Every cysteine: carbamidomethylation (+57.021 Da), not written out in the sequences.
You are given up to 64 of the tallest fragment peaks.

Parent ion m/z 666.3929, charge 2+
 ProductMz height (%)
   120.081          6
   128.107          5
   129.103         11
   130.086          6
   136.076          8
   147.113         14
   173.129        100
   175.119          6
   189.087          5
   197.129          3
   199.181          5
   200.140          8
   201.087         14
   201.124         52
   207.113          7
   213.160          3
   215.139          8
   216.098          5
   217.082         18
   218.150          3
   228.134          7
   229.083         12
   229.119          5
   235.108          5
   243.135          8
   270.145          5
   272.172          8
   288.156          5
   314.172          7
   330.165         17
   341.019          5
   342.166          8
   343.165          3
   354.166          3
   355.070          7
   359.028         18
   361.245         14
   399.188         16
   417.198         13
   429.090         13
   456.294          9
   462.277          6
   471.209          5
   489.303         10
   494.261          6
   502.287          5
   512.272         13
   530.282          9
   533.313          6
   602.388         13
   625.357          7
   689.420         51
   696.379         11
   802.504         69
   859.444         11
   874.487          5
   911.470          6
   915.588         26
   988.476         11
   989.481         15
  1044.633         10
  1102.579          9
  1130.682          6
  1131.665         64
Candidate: TVSQ(+0.98)IISLQTLK 99%
Modified residues: deamidation on Q4 | Chemical formula: C59H106N14O20 | Monoisotopic mass: 1330.7708 Da | Precursor error: +0.3 ppm | Matched intensity: 68% | Source protein: Ribosomal L1 domain-containing protein 1 (RSL1D1, O76021) | Residues: 125-136 | Organism: Homo sapiens
Marked peaks: 173.129 a2, 802.504 y7, 1131.665 y10, 201.124 b2, 689.420 y6, 915.588 y8, 217.082 int(SQ(+0.98)), 330.165 int(SQ(+0.98)I), 399.188 b4-H2O, 361.245 y3, 147.113 y1, 512.272 b5-H2O, 417.198 b4, 602.388 y5, 129.103 y1-H2O, 1044.633 y9, 489.303 y4, 530.282 b5, 243.135 int(Q(+0.98)I), 215.139 int(TL), 625.357 b6-H2O, 130.086 y1-NH3, 502.287 a5, 288.156 b3, 189.087 int(SQ(+0.98)-CO), 270.145 b3-H2O, 197.129 int(TL-H2O)

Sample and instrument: The sample was taken from Homo sapiens. Protease: trypsin. Peptide fragmentation: HCD.